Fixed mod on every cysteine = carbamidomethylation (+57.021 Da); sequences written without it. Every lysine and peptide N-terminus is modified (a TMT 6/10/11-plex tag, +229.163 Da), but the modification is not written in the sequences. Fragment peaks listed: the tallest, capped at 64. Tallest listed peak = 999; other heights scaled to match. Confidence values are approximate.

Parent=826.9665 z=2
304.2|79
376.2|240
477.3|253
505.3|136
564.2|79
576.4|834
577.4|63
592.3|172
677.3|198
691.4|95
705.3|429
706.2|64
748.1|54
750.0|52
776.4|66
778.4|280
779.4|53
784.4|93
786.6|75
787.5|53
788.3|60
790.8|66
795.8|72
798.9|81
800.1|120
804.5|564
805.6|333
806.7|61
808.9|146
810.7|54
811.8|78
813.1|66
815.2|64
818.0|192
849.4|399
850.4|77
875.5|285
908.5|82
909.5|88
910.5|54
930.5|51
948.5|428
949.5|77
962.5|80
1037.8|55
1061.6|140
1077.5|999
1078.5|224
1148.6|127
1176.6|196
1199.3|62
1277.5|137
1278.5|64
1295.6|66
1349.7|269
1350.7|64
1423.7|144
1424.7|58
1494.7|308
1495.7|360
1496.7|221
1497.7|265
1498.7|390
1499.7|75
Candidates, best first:
* GW(+31.99)SIVASDVTK 90%
Share of listed intensity explained: 69% | Backbone bonds with an ion: 9 of 10 | From protein: Titin (Ttn, A2ASS6) | Location: 19836-19846 | Species: Mus musculus | Stretches of unproven order: G1-W2
Fragment matches: y1 = 376.2, y3 = 576.4, y4 = 691.4, y5 = 778.4, y6 = 849.4, y7 = 948.5, y8 = 1061.6, y9 = 1148.6, b2 = 505.3, b3 = 592.3, b4 = 705.3, b5 = 804.5, b6 = 875.5, b7 = 962.5, b8 = 1077.5, b9 = 1176.6, b10 = 1277.5, y7-H2O = 930.5, y10-NH3 = 1349.7, a3 = 564.2, a4 = 677.3, a5 = 776.4, y2 or a2 = 477.3, precursor-H2O²⁺ = 818.0, y3+i = 577.4, b4+i = 706.2, y5+i = 779.4, b5+i = 805.6, y6+i = 850.4, y7+i = 949.5, b8+i = 1078.5, b10+i = 1278.5, y10-NH3+i = 1350.7

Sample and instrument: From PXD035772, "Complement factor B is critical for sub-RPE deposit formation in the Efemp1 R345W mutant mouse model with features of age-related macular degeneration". Sampled organism(s): Mus musculus. Cleaved with trypsin. Which instrument and fragmentation? Orbitrap Fusion Lumos and CID. Fragment m/z values are accurate only to about 0.5.